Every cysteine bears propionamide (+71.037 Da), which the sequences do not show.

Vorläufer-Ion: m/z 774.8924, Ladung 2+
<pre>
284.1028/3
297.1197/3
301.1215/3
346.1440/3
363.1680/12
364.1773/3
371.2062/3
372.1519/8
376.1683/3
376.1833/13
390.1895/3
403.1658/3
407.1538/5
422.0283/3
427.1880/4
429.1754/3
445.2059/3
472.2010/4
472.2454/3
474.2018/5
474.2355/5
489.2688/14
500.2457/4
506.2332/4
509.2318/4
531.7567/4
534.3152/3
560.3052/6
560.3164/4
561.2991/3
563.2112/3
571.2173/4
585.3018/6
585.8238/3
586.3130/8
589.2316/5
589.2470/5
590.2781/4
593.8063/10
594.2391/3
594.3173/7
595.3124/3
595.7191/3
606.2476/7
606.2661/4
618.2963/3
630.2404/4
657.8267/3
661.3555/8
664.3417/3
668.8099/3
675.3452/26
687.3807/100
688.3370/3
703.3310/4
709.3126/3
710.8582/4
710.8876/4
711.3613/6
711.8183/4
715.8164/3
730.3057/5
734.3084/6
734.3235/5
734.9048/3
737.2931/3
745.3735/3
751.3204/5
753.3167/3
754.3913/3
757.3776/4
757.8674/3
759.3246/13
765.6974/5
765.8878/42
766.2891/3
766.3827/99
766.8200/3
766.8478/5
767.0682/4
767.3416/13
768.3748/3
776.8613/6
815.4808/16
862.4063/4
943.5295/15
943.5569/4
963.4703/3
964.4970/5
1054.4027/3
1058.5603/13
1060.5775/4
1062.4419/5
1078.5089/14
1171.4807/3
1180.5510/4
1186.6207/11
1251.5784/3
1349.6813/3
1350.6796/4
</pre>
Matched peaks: 687.38 = y7; 815.48 = y8 +K; 943.53 = y9 +Q; 1058.56 = y10 +D; 1186.62 = y11 +Q; 593.81 = y11^2+; 1349.68 = y12 +Y; 675.35 = y12^2+; 710.86 = y13^2+ +A; 363.17 = b3 +QAY; 606.25 = b5 +QD; 734.31 = b6 +Q; 862.41 = b7 +K; 585.30 = y11-NH3^2+; 346.14 = b3-NH3; 474.20 = b4-NH3; 589.23 = b5-NH3; 765.89 = p-H2O^2+; 766.38 = p-NH3^2+; 372.15 = int QDQ; 407.15 = int YQD; 500.25 = int QDQK; 711.36 = y13^2+ isotope; 1350.68 = y12 isotope
Interpretation: QAYQDQKPGTSGLR
Conf.: firm, 99%
Next best: none found
Modified residues: none
Monoisotopic mass: 1547.7692 Da
Error: +0.7 ppm
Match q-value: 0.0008
From protein: Phosphoglucomutase-1 (PGM1, P36871)
Protein positions: 10-23
Measured neutral mass: 1547.770 Da
Stretches of unproven order: P8-R14

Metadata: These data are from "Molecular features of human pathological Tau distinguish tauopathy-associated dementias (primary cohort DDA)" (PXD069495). Organism(s): Homo sapiens. The protease used was trypsin. These spectra were measured on timsTOF Pro.